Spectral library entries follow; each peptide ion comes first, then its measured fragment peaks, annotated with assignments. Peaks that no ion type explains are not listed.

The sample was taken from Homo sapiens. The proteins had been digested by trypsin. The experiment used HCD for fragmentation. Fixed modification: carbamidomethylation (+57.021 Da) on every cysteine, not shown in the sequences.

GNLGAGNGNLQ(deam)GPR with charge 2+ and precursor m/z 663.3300
```text
m/z 155.04 y 15 assignment b2-NH3
m/z 172.07 y 100 assignment b2
m/z 175.12 y 52 assignment y1
m/z 242.15 y 17 assignment internal-LGA
m/z 272.17 y 13 assignment y2
m/z 325.15 y 16 assignment b4-NH3
m/z 329.19 y 69 assignment y3
m/z 458.24 y 19 assignment y4
m/z 685.37 y 14 assignment y6
m/z 856.42 y 12 assignment y8
m/z 913.45 y 82 assignment y9
m/z 984.48 y 16 assignment y10
m/z 1041.49 y 60 assignment y11
```
Assignment confidence: high
Not ruled out: GNLGAGN(deam)GNLQGPR [very low]